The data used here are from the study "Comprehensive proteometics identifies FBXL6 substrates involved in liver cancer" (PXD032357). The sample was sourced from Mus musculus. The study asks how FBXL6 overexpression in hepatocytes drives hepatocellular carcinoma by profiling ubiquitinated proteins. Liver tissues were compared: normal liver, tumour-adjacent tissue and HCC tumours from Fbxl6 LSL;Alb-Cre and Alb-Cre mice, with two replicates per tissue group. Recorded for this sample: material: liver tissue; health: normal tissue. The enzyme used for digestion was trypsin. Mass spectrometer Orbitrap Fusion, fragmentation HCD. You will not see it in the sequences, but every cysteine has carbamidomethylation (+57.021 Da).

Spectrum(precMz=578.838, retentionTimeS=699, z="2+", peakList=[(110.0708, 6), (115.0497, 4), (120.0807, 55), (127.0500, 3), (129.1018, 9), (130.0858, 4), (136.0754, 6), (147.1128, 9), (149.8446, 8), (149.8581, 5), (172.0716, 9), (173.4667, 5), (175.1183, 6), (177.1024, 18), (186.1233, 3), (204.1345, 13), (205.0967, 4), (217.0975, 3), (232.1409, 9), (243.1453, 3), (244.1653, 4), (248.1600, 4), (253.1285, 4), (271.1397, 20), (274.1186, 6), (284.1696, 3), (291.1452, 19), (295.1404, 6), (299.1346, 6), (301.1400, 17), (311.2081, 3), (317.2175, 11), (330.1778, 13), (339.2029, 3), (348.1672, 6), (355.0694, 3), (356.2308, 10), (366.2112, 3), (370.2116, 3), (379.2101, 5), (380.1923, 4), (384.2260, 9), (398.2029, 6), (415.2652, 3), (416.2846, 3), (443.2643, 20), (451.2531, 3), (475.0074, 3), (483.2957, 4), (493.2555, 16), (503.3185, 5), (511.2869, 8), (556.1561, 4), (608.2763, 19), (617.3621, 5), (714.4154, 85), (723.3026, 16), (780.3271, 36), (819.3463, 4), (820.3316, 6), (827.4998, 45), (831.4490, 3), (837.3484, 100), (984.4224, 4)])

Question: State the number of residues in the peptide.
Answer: 10 residues in total.

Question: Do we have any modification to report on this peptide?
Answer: Yes, the following: a diglycine remnant of ubiquitin on K2.

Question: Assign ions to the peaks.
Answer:
147.1128,y1
204.1345,y2
317.2175,y3
416.2846,y4
503.3185,y5
617.3621,y6
714.4154,y7
827.4998,y8
330.1778,b2
443.2643,b3
129.1018,y1-H2O
130.0858,y1-NH3
186.1233,y2-H2O
415.2652,a3
299.1346,internal-PNS
398.2029,internal-PNSV
511.2869,internal-PNSVL

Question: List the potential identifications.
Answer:
- SK(+114.04)LPNSVLGK [0.99]

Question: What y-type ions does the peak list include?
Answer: y1, y2, y3, y4, y5, y6, y7 and y8.

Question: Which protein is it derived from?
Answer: EH domain-containing protein 3 (Ehd3, Q9QXY6), residues 474 to 483; it is shared, with other genes numbering 1.

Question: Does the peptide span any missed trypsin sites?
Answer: None present.

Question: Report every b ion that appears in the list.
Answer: b2 and b3.